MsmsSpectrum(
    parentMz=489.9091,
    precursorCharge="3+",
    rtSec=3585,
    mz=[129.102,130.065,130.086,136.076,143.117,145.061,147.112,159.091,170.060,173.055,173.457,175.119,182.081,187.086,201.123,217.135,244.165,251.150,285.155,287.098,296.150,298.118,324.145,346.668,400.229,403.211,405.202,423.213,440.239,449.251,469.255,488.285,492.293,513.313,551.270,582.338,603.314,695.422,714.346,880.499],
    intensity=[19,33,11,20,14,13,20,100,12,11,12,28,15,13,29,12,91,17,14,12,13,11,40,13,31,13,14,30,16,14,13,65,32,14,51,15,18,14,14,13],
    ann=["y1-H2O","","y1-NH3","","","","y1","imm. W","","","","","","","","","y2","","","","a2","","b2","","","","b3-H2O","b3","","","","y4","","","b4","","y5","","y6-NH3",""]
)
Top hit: HWVQWQDPFPK
Estimated probability: 99%
Not ruled out: -
Formula: C72H94N18O16
Matched intensity: 52%
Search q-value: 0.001
From protein: Aminopeptidase N (pepN, P04825)
Protein positions: 172-182
Organism: Escherichia coli
Precursor neutral mass: 1466.705 Da

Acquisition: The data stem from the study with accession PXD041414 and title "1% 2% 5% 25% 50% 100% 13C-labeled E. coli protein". Source organism: Escherichia coli. The sample: material: cells; medium: M9 minimal medium with glucose; extract: TCA-acetone protein extract, FASP tryptic digest; treatment: 13C-glucose labelling; dose: 5% 13C atom abundance. Proteolysis was carried out with trypsin. The spectra come from Orbitrap Fusion, and fragmentation was by HCD.